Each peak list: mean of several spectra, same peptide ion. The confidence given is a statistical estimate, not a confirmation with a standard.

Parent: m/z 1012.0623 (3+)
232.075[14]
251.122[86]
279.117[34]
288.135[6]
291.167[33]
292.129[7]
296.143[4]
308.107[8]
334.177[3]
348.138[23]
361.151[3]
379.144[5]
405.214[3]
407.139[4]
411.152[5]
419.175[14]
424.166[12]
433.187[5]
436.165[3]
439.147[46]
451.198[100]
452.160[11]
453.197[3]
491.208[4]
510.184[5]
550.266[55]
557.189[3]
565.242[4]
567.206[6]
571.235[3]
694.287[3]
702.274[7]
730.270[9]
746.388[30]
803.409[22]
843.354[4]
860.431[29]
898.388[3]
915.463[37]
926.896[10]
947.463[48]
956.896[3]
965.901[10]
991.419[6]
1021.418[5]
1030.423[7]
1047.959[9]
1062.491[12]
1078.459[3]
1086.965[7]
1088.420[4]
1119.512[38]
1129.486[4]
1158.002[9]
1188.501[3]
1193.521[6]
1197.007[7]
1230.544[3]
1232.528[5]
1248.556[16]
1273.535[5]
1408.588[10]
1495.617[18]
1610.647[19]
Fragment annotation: 291.167 [y3], 451.198 [y4], 550.266 [y5], 746.388 [y7], 803.409 [y8], 860.431 [y9], 947.463 [y10], 1062.491 [y11], 1119.512 [y12], 433.187 [y4-H2O], 1230.544 [y13-NH3], 232.075 [int(C(cam)A)], 292.129 [int(AGY)], 308.107 [int(FC(cam))], 334.177 [int(GYL)], 379.144 [int(FC(cam)A)], 405.214 [int(AGYL)], 436.165 [int(FC(cam)AG)], 452.160 [int(C(cam)AGY)]
Possible peptides:
1) N(deam)M(ox)FC(cam)AGYLEGGKDS(ph)C(cam)QGDSGGPVVC(cam)SGK	fair
2) N(deam)M(ox)FC(cam)AGY(ph)LEGGKDSC(cam)QGDSGGPVVC(cam)SGK	speculative
3) NM(ox)FC(cam)AGYLEGGKDS(ph)C(cam)Q(deam)GDSGGPVVC(cam)SGK	speculative
The doubt is over which residue is modified.

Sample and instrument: The sample was taken from Escherichia coli. Fragmentation mode: HCD.